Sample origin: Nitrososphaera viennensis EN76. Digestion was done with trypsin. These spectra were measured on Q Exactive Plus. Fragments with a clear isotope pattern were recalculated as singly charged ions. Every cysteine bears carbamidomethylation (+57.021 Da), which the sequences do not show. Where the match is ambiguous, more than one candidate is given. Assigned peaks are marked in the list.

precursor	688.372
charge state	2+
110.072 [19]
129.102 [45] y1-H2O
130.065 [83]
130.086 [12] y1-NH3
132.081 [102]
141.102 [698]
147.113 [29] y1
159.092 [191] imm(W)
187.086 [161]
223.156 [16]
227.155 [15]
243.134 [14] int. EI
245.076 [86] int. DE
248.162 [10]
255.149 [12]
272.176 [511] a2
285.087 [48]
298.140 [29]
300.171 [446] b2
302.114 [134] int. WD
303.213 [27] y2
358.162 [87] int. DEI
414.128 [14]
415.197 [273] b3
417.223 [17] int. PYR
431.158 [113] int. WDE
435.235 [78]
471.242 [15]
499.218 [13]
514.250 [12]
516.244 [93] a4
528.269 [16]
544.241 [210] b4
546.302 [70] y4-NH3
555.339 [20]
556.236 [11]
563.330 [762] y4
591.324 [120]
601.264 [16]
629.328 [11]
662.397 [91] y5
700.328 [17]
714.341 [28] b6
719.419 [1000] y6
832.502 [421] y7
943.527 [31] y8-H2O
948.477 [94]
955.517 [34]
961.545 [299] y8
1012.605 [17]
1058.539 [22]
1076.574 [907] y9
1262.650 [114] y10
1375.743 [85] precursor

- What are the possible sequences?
  LWDEIGVPYRK [very strong]

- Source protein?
  Thiamine thiazole synthase (thi4, A0A060HED3), residues 88 to 98.

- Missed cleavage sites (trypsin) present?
  1, namely after R10.